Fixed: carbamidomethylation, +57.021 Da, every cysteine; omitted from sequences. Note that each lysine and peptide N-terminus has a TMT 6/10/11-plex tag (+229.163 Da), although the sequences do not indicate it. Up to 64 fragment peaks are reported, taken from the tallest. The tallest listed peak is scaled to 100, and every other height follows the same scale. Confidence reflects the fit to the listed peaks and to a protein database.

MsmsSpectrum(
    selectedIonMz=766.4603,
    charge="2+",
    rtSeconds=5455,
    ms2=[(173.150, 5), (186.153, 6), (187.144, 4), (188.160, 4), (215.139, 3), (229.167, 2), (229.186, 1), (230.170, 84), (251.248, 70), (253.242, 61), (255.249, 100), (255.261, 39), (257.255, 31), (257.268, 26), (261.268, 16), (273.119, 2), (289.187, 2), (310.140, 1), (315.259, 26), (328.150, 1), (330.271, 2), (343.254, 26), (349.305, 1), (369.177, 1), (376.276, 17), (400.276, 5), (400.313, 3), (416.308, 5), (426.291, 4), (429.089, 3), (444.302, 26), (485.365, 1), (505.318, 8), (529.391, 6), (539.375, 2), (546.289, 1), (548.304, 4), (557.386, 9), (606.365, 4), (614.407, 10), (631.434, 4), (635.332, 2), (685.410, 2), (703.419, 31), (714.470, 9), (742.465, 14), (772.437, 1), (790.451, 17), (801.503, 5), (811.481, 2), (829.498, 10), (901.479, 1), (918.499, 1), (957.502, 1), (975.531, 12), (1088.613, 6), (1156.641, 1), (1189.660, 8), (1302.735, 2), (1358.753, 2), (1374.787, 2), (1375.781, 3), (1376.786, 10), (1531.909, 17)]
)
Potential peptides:
- ITIGQSPTEK (very high)
Theoretical neutral mass: 1530.9023 Da
Bond coverage: 9 of 9
Precursor neutral mass: 1530.906 Da
Order not shown by the fragments: none
Labelled peaks: cleaved tag = 230.17, GQS internal = 273.12, PTE-H2O internal = 310.14, a1 = 315.26, PTE internal = 328.15, b1 = 343.25, y1 = 376.28, a2 = 416.31, b2-H2O = 426.29, b2 = 444.30, y2 = 505.32, a3 = 529.39, b3-H2O = 539.38, b3 = 557.39, y3 = 606.37, b4 = 614.41, y4-H2O = 685.41, y4 = 703.42, a5 = 714.47, b5 = 742.47, y5-H2O = 772.44, y5 = 790.45, a6 = 801.50, b6-H2O = 811.48, b6 = 829.50, y6-NH3 = 901.48, y7 = 975.53, y8 = 1088.61, b9 = 1156.64, y9 = 1189.66, precursor = 1531.91

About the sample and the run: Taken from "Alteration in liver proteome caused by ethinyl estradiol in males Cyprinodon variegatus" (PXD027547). Source species: Cyprinodon variegatus. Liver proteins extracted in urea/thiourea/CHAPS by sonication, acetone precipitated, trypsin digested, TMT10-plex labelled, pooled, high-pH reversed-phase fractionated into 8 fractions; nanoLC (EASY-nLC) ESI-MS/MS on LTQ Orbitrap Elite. Recorded for this sample: run type: fraction series; material: liver; sex: male; TMT mix: 5 ethinyl estradiol 100 ng/L pools and 5 solvent control (DMSO) pools; time: 7 days exposure. The protein sample was treated with trypsin for digestion. The mass spectrometer was LTQ Orbitrap Elite.